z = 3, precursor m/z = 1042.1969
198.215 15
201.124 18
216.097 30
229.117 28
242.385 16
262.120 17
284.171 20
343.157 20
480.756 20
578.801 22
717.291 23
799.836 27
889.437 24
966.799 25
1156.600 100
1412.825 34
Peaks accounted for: 1156.600 is y10, 216.097 is internal-SQ, 229.117 is b2, 889.437 is b8, 578.801 is y10^2, 284.171 is y2, 343.157 is b3, 201.124 is a2
Leading candidate: VENFSQIAPLAGFFFSGGVPLDASLFEHK [low]

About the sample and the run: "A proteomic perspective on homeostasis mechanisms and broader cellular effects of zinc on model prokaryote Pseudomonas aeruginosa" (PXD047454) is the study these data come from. Sample origin: Pseudomonas aeruginosa PAO1. Conditions of this sample: material: cells; medium: M9 minimal medium; time: 16 h (mid-log phase). Proteins were subjected to digestion with trypsin. Recorded on Q Exactive.